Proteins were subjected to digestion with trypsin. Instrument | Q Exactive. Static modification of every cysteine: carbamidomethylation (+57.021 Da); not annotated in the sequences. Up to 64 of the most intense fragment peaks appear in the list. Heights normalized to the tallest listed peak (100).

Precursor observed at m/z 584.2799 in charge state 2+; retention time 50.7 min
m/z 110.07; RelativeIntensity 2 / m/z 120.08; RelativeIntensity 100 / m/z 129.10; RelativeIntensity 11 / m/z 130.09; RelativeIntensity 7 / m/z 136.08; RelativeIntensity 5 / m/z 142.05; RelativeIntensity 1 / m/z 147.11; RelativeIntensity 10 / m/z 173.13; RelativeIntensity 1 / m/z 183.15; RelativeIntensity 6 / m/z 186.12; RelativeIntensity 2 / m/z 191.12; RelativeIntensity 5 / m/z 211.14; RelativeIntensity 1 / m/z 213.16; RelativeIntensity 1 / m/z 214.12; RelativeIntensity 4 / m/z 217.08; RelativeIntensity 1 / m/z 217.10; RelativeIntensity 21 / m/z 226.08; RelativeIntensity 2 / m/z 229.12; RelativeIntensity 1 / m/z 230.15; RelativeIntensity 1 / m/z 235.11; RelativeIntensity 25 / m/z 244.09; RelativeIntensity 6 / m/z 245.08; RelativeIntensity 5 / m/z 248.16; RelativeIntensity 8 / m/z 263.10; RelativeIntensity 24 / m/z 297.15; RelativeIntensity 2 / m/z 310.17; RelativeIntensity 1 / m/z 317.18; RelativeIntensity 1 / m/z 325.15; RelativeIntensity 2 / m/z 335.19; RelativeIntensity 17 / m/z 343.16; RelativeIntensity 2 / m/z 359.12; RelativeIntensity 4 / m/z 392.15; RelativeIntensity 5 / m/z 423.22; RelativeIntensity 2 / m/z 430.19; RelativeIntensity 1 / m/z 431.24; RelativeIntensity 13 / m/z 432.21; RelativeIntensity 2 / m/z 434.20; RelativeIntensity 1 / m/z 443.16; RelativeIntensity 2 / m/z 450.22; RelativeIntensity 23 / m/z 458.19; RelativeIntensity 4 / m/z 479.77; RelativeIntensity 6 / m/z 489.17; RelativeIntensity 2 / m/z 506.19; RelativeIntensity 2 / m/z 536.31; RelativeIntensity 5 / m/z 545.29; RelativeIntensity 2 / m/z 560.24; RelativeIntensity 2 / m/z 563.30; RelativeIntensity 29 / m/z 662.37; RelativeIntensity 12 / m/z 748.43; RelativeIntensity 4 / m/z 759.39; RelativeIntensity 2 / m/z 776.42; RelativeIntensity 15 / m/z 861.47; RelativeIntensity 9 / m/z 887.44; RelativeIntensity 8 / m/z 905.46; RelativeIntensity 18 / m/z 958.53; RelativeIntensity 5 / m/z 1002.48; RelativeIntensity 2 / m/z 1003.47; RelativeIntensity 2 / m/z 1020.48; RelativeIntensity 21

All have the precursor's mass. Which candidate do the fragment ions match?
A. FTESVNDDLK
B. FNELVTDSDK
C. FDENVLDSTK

Answer: C

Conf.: confident
Assigned peaks: {"120.08": "imm. F", "129.10": "y(1)-18", "130.09": "y(1)-17", "147.11": "y(1)", "186.12": "internal NV-28", "213.16": "internal VL", "214.12": "internal NV", "217.08": "internal DE-28", "226.08": "internal EN-18", "229.12": "internal LD", "230.15": "y(2)-18", "235.11": "a(2)", "244.09": "internal EN", "245.08": "internal DE", "248.16": "y(2)", "263.10": "b(2)", "317.18": "y(3)-18", "325.15": "internal ENV-18", "335.19": "y(3)", "343.16": "internal ENV", "359.12": "internal DEN", "392.15": "b(3)", "432.21": "y(4)-18", "450.22": "y(4)", "458.19": "internal DENV", "489.17": "b(4)-17", "506.19": "b(4)", "545.29": "y(5)-18", "563.30": "y(5)", "662.37": "y(6)", "759.39": "y(7)-17", "776.42": "y(7)", "887.44": "y(8)-18", "905.46": "y(8)", "1020.48": "y(9)"}